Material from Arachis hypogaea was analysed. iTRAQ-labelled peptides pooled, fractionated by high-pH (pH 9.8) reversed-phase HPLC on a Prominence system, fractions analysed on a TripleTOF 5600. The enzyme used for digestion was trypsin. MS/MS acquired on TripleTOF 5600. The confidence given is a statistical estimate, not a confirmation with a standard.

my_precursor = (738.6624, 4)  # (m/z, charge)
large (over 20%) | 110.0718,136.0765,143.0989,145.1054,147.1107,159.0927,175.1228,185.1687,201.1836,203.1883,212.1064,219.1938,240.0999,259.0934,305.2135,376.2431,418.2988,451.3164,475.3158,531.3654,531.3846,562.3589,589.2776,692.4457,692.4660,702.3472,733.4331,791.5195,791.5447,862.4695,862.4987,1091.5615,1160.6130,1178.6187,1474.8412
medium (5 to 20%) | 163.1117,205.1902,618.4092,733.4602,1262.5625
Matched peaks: 451.32 y1+ +K[+304.2054], 692.47 y3+ +IQ, 791.52 y4+ +V, 418.30 b1+ +[+304.2054]-L, 531.38 b2+ +L, 618.41 b3+ +S, 733.43 b4+ +D, 862.47 b5+ +E, 1178.62 b8+ +TQS, 562.36 y2-NH3+, 1160.61 b8-H2O+, 305.21 intact tag
Candidate sequences:
#1 [+304.2054]-LLSDETQSIEQAGLANSVVIQK[+304.2054] | 90%
Modified residues: an iTRAQ 8-plex tag on the N-terminus and an iTRAQ 8-plex tag on K22; Elemental formula: C114[13C]14H219N33[15N]2O43; Precursor mass error: -7.8 ppm; Backbone bonds with an ion: 9 of 21; Order not shown by the fragments: T6-S8, I9-V18, I20-Q21